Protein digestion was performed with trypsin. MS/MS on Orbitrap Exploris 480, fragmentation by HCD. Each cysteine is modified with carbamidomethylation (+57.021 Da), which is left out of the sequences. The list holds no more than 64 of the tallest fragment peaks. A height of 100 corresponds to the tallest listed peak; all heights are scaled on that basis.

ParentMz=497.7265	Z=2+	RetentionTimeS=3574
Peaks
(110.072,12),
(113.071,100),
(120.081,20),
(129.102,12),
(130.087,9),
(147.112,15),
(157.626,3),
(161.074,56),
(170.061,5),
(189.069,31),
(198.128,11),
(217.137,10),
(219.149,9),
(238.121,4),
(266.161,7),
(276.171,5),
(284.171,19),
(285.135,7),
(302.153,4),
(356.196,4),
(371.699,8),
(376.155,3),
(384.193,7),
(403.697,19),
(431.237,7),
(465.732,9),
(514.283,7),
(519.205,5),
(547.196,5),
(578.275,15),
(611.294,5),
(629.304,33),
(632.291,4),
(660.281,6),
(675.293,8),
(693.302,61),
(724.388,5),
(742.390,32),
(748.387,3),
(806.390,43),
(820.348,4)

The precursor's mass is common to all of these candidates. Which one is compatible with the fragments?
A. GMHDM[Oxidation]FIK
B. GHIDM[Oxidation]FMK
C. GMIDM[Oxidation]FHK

Candidate C.

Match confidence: very high
Annotated peaks:
147.112 → y1 +K
284.171 → y2 +H
431.237 → y3 +F
578.275 → y4 +M[Oxidation]
693.302 → y5 +D
806.390 → y6 +I
403.697 → y6++
189.069 → b2 +GM
302.153 → b3 +I
129.102 → y1-H2O
130.087 → y1-NH3
266.161 → y2-H2O
629.304 → y5-CH4SO
675.293 → y5-H2O
742.390 → y6-CH4SO
371.699 → y6-CH4SO++
161.074 → a2
465.732 → parent-CH4SO++
285.135 → int(FH)
376.155 → int(IDM[Oxidation])
547.196 → int(DM[Oxidation]FH)
110.072 → Imm-H
120.081 → Imm-F